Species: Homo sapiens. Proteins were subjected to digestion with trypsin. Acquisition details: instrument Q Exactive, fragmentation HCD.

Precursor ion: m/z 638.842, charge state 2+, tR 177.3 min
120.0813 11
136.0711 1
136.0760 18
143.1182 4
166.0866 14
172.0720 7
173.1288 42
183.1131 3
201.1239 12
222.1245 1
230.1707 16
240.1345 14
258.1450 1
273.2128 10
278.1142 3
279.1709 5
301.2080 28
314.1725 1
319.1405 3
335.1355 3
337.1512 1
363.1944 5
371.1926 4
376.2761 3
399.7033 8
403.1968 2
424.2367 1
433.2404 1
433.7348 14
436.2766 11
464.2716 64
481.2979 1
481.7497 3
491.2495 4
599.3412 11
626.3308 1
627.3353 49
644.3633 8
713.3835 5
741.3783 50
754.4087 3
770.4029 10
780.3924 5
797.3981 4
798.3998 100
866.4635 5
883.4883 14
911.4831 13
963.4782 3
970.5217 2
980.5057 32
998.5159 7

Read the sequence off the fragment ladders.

Taking the precursor at m/z 638.842 with its charge of 2+, we get a neutral mass of 1275.669 Da.

b-ion ladder, read starting at the N-terminus, from a single proton (1.007):
b1 301.2080: +300.2007 = A with the terminal +229.16
b2 464.2716: +163.0636 = Y
b3 627.3353: +163.0637 = Y
b4 741.3783: +114.0430 = N
b5 798.3998: +57.0215 = G
b6 911.4831: +113.0833 = L/I
b7 998.5159: +87.0328 = S
MH+ - H2O - last b ion: 260.15 = tentatively F + L/I, order unknown

Putting the steps together: [TMT6plex]-AYYNGLS<gap 260.15>. This is not a full sequence. L is written for L/I.

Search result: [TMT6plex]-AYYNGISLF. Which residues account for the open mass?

260.15 = LF (calculated 260.152)
Whole peptide: calculated 1275.670 Da, measured 1275.669.

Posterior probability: 0.99
Assigned peaks: 120.0813 is imm. F, 136.0760 is imm. Y, 166.0866 is y1, 172.0720 is internal NG, 173.1288 is internal IS-CO, 183.1131 is internal IS-H2O, 201.1239 is internal IS, 230.1707 is whole tag, 240.1345 is internal GIS-H2O, 258.1450 is internal GIS, 273.2128 is a1, 278.1142 is internal YN, 279.1709 is y2, 301.2080 is b1, 335.1355 is internal YNG, 436.2766 is a2, 464.2716 is b2, 599.3412 is a3, 627.3353 is b3, 713.3835 is a4, 741.3783 is b4, 770.4029 is a5, 780.3924 is b5-H2O, 798.3998 is b5, 883.4883 is a6, 911.4831 is b6, 970.5217 is a7, 980.5057 is b7-H2O, 998.5159 is b7